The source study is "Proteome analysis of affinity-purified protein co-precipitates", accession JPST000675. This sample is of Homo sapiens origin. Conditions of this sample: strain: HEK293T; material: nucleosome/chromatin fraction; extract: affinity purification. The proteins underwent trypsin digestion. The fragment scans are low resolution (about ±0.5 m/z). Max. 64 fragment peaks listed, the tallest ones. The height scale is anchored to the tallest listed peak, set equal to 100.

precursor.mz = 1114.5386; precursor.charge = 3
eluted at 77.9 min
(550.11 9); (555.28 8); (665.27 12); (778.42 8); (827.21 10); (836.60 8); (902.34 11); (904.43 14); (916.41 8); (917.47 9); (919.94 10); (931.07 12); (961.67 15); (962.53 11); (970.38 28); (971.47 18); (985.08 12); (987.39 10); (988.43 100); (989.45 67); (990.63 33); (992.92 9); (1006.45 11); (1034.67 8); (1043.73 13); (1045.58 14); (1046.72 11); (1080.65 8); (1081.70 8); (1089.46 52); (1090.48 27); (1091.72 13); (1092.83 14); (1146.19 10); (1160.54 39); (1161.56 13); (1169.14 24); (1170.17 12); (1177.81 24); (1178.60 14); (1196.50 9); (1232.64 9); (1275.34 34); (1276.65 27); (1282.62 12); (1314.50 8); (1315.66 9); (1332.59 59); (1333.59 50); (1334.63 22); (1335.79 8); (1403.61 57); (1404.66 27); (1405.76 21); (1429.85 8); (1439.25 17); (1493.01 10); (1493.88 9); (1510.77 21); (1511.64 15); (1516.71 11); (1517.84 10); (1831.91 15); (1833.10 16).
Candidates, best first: {"LTPRPSPSPM(+15.99)IESTPMSIAGDATPLLDEMDR": "90%"}
Mods: oxidation on M10; Theoretical neutral mass: 3340.5989 Da; Precursor error: -1.5 ppm; Share of listed intensity explained: 57%; Cleavages seen: 11 of 30; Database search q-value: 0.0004
Ion assignments: y4 550.11, y5 665.27, y6 778.42, b17-H2O(2+) 904.43, y17(2+) or b9-NH3 916.41, b18(2+) or y8-H2O 970.38, y8 988.43, y8 M+1 989.45, b10 1080.65, y9 1089.46, y9 M+1 1090.48, y10 1160.54, y10 M+1 1161.56, b23(2+) 1177.81, b25(2+) 1282.62, y12 1332.59, y12 M+1 1333.59, y13 1403.61, y13 M+1 1404.66, b14 1510.77, b14 M+1 1511.64, y14 1516.71, y14 M+1 1517.84, y17 1831.91, y17 M+1 1833.10